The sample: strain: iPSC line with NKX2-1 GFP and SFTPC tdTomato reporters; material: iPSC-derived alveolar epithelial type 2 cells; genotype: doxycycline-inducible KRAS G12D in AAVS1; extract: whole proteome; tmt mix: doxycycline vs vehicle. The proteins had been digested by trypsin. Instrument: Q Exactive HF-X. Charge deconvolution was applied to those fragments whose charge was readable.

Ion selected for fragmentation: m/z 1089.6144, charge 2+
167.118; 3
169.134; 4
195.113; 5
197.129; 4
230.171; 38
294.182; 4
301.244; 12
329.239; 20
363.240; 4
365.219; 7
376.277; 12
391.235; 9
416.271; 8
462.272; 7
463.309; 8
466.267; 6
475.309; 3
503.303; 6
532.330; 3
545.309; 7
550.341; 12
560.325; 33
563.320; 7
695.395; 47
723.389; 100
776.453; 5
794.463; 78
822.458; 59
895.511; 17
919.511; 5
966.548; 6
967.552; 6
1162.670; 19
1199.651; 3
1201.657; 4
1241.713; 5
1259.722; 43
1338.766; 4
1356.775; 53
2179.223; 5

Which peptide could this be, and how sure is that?
(tmt)-VSSGYVPPPVATPFSSK(tmt), 99%

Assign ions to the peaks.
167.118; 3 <internal-PP-CO>
169.134; 4 <internal-VP-CO>
195.113; 5 <internal-PP>
197.129; 4 <internal-VP>
230.171; 38 <intact tag>
294.182; 4 <internal-VPP>
301.244; 12 <a_1>
329.239; 20 <b_1>
363.240; 4 <unknown>
365.219; 7 <internal-PPVA>
376.277; 12 <y_1>
391.235; 9 <internal-VPPP>
416.271; 8 <b_2>
462.272; 7 <internal-PPPVA>
463.309; 8 <y_2>
466.267; 6 <internal-PPVAT>
475.309; 3 <a_3>
503.303; 6 <b_3>
532.330; 3 <y_3-H2O>
545.309; 7 <unknown>
550.341; 12 <y_3>
560.325; 33 <b_4>
563.320; 7 <internal-PPPVAT>
695.395; 47 <a_5>
723.389; 100 <b_5>
776.453; 5 <y_5-H2O>
794.463; 78 <y_5>
822.458; 59 <b_6>
895.511; 17 <y_6>
919.511; 5 <b_7>
966.548; 6 <y_7>
967.552; 6 <y_7 isotope>
1162.670; 19 <y_9>
1199.651; 3 <unknown>
1201.657; 4 <unknown>
1241.713; 5 <y_10-H2O>
1259.722; 43 <y_10>
1338.766; 4 <y_11-H2O>
1356.775; 53 <y_11>
2179.223; 5 <unknown>

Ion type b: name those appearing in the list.
b1, b2, b3, b4, b5, b6 and b7.

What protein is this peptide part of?
Zyxin (ZYX, Q15942), residues 168 to 184.